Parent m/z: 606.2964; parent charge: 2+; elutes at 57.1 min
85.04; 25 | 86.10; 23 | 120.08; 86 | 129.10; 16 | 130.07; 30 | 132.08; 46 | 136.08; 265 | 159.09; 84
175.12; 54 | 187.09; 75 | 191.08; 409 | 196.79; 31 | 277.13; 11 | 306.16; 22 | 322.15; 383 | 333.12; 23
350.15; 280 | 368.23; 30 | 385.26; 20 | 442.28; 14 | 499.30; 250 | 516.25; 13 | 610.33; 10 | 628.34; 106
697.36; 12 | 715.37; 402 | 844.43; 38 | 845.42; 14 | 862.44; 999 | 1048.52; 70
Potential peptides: {"YWFSEGGPLR": "confident"}
Calculated mass: 1210.5771 Da | Mass error: +0.9 ppm | Intensity explained: 83% | Backbone bonds with an ion: 8 of 9 | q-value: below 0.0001 | Protein's organism: Sordaria macrospora | Order not shown by the fragments: P8-L9
Peaks accounted for:
* 175.12 = y1
* 385.26 = y3
* 442.28 = y4
* 499.30 = y5
* 628.34 = y6
* 715.37 = y7
* 862.44 = y8
* 1048.52 = y9
* 350.15 = b2
* 368.23 = y3-NH3
* 610.33 = y6-H2O
* 306.16 = y6-NH3++
* 697.36 = y7-H2O
* 844.43 = y8-H2O
* 845.42 = y8-NH3
* 516.25 = y9-NH3++
* 322.15 = a2
* 86.10 = Imm-L/I
* 120.08 = Imm-F
* 136.08 = Imm-Y
* 159.09 = Imm-W

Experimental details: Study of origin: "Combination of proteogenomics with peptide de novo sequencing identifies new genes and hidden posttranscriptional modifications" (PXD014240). The sample material stems from Sordaria macrospora. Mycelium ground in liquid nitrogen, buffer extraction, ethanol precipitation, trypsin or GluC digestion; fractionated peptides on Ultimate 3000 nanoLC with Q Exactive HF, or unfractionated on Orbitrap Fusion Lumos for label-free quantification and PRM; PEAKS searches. The sample: strain: R19027 (wild type); genotype: wild type; genome: PRJNA391581; material: mycelium; time: 7 days; medium: BMM liquid medium; method: trypsin digestion, pH 8. Digestion protease: trypsin.